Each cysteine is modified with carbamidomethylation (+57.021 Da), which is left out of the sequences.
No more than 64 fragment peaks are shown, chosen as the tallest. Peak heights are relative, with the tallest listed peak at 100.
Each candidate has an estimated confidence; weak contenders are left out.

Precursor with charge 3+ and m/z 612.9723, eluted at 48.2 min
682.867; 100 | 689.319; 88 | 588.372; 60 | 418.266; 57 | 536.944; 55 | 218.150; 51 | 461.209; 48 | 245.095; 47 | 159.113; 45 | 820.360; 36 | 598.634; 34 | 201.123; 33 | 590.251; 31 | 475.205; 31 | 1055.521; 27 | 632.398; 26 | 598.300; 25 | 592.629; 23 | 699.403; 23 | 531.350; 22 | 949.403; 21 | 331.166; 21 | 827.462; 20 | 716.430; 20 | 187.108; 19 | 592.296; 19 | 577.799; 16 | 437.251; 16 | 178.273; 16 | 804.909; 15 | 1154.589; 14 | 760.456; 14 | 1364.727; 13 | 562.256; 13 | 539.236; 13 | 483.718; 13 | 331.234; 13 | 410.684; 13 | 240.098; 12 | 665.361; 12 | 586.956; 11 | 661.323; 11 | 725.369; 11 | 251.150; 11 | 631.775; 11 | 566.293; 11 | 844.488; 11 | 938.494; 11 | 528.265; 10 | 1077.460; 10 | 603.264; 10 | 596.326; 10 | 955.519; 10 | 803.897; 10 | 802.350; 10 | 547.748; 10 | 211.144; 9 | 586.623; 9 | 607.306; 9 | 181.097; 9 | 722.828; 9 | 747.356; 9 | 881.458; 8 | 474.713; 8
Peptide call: SVLHEVMEQQTISIAK plus an aluminium ion in place of three protons (+23.958 Da), site not determined [0.90]
Source protein: DNA replication licensing factor MCM4 (MCM4, P30665)
Protein positions: 643-658
Protein's organism: Saccharomyces cerevisiae
Observed mass: 1835.895 Da
Explained peaks:
682.867; 100 <unknown> | 689.319; 88 <b6> | 588.372; 60 <unknown> | 418.266; 57 <y4> | 536.944; 55 <unknown> | 218.150; 51 <y2> | 461.209; 48 <unknown> | 245.095; 47 <unknown> | 159.113; 45 <a2> | 820.360; 36 <b7> | 598.634; 34 <unknown> | 201.123; 33 <y2-NH3> | 590.251; 31 <b5> | 475.205; 31 <b8++> | 1055.521; 27 <unknown> | 632.398; 26 <y6> | 598.300; 25 <unknown> | 592.629; 23 <unknown> | 699.403; 23 <unknown> | 531.350; 22 <y5> | 949.403; 21 <b8> | 331.166; 21 <unknown> | 827.462; 20 <unknown> | 716.430; 20 <unknown> | 187.108; 19 <b2> | 592.296; 19 <unknown> | 577.799; 16 <unknown> | 437.251; 16 <b4> | 178.273; 16 <unknown> | 804.909; 15 <unknown> | 1154.589; 14 <unknown> | 760.456; 14 <y7> | 1364.727; 13 <unknown> | 562.256; 13 <a5> | 539.236; 13 <b9++> | 483.718; 13 <unknown> | 331.234; 13 <y3> | 410.684; 13 <b7++> | 240.098; 12 <unknown> | 665.361; 12 <unknown> | 586.956; 11 <unknown> | 661.323; 11 <a6> | 725.369; 11 <unknown> | 251.150; 11 <int(LH)> | 631.775; 11 <unknown> | 566.293; 11 <y10-NH3++> | 844.488; 11 <unknown> | 938.494; 11 <unknown> | 528.265; 10 <unknown> | 1077.460; 10 <b9> | 603.264; 10 <b10++> | 596.326; 10 <unknown> | 955.519; 10 <unknown> | 803.897; 10 <unknown> | 802.350; 10 <b7-H2O> | 547.748; 10 <unknown> | 211.144; 9 <unknown> | 586.623; 9 <unknown> | 607.306; 9 <prec-NH3+++> | 181.097; 9 <unknown> | 722.828; 9 <unknown> | 747.356; 9 <unknown> | 881.458; 8 <unknown> | 474.713; 8 <unknown>

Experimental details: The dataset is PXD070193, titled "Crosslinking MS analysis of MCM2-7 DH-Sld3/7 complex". The material is from Saccharomyces cerevisiae. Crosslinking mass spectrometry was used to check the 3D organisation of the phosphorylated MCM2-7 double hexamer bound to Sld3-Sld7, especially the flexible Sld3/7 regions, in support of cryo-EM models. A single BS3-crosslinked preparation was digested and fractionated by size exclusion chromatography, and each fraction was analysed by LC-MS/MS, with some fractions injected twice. Sample conditions: run type: fraction series; material: purified MCM2-7 double hexamer-Sld3/Sld7 protein complex; treatment: BS3 crosslinking; dose: 5 mM BS3; extract: tryptic peptides, size exclusion enriched crosslinked peptides; fraction: SEC fraction 9. The proteins were cleaved with trypsin. Spectra were acquired on Orbitrap Fusion Lumos.